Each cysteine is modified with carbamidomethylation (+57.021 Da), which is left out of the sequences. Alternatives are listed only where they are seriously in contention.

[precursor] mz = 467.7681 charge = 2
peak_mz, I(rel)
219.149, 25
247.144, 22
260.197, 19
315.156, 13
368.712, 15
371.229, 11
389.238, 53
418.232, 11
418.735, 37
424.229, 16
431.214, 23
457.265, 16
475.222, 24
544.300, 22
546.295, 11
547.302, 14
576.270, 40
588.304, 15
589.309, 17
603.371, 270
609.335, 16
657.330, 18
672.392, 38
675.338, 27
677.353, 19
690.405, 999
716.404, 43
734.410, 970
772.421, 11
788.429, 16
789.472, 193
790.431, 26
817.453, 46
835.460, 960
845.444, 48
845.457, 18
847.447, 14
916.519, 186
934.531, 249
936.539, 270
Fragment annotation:
260.197 y(2)
389.238 y(3)
603.371 y(4)
734.410 y(5)
835.460 y(6)
418.232 y(6)(2+)
546.295 b(4)
675.338 b(5)
788.429 b(6)
371.229 y(3)-H2O
716.404 y(5)-H2O
817.453 y(6)-H2O
657.330 b(5)-H2O
934.531 p
457.265 internal K(hib)EL
475.222 internal MK(hib)E
576.270 internal TMK(hib)E
588.304 internal MK(hib)EL
Likeliest peptide: VTMK(hib)ELK, 90%
Formula: C41H75N9O13S
Calculated monoisotopic mass: 933.5205 Da
Mass error: +1.2 ppm
Backbone bonds with an ion: 6 of 6
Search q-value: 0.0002
Protein's organism: Mus musculus
Residues the ladder does not order: none

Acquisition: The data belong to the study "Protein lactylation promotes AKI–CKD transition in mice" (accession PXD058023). The sample was obtained from Mus musculus. Sample conditions: material: kidney. Enzymatic digestion was performed using trypsin. Instrument | timsTOF Pro. Peaks come from MaxQuant's processed lists, in which most multiply charged fragments are given as 1+.